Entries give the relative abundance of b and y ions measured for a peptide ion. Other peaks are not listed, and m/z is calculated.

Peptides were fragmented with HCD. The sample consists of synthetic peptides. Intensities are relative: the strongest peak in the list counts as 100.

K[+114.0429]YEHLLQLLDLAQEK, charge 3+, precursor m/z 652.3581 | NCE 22
147.113	3	y1
276.155	5	y2
336.659	1	b4^2+
393.201	7	b5^2+
404.214	9	y3
406.208	2	b2
408.727	8	y7^2+
449.743	25	b6^2+
465.269	7	y8^2+
475.251	17	y4
513.772	75	b7^2+
529.298	10	y9^2+
570.314	100	b8^2+
585.840	4	y10^2+
588.335	18	y5
626.856	71	b9^2+
642.382	2	y11^2+
672.310	5	b4
684.370	31	b10^2+
703.362	84	y6
710.912	2	y12^2+
740.912	16	b11^2+
775.433	4	y13^2+
776.430	17	b12^2+
785.394	8	b5
816.446	47	y7
840.459	5	b13^2+
856.965	1	y14^2+
898.478	13	b6
904.981	6	b14^2+
929.530	27	y8
1026.537	8	b7
1057.589	15	y9
1139.621	6	b8
1170.673	2	y10

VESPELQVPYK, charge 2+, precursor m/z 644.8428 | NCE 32
147.113	16	y1
229.118	86	b2
310.176	11	y2
316.150	16	b3
407.229	100	y3
487.271	84	y8^2+
506.297	27	y4
530.787	12	y9^2+
542.246	1	b5
634.356	19	y5
747.440	38	y6
783.388	4	b7
876.483	34	y7
973.535	43	y8
1060.567	40	y9
1189.610	5	y10

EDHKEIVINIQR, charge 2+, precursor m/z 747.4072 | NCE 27
175.119	5	y1
382.136	23	b3
510.231	23	b4
530.305	14	y4
556.843	9	y9^2+
625.372	100	y10^2+
639.273	14	b5
643.389	23	y5
682.886	9	y11^2+
742.457	36	y6
752.357	14	b6
851.426	5	b7
855.541	36	y7
964.510	5	b8
984.584	64	y8
1112.679	23	y9

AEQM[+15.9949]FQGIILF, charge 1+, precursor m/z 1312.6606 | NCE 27
201.087	3	b2
329.146	14	b3
392.254	2	y3
476.181	34	b4
623.249	34	b5
690.419	8	y6
751.308	41	b6
808.329	46	b7
837.487	3	y7
921.413	100	b8
1034.498	64	b9
1112.581	3	y9
1147.582	19	b10

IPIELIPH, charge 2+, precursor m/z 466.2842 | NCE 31
156.077	22	y1
211.144	28	b2
253.130	100	y2
366.214	6	y3
409.742	66	y7^2+
453.271	24	b4
479.298	4	y4
566.355	12	b5
608.340	29	y5
679.439	2	b6
721.424	14	y6
818.477	5	y7

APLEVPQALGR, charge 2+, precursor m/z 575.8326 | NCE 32
169.097	22	b2
175.119	2	y1
232.140	3	y2
282.181	9	b3
321.190	6	y6^2+
345.224	2	y3
370.724	1	y7^2+
411.224	27	b4
416.262	3	y4
510.292	8	b5
540.314	11	y10^2+
544.320	2	y5
641.373	100	y6
740.441	20	y7
869.484	21	y8
982.568	16	y9

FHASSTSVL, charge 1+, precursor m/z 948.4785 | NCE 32
285.135	100	b2
356.172	78	b3
443.204	24	b4
530.236	11	b5
631.283	12	b6
718.315	18	b7
801.410	10	y8
817.384	20	b8

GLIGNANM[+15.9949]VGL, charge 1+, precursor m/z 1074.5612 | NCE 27
284.197	5	b3
288.192	3	y3
341.218	5	b4
435.227	25	y4
455.261	9	b5
526.298	32	b6
549.270	58	y5
620.307	21	y6
640.341	25	b7
734.350	12	y7
787.377	90	b8
791.372	62	y8
886.445	100	b9
904.456	47	y9
943.467	23	b10

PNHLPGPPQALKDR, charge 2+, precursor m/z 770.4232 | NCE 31
175.119	4	y1
212.103	1	b2
349.162	28	b3
462.246	24	b4
539.804	5	y10^2+
596.346	1	y11^2+
616.320	1	b6
664.875	3	y12^2+
924.526	3	y8
981.548	4	y9
1078.600	100	y10
1191.684	6	y11
1328.743	1	y12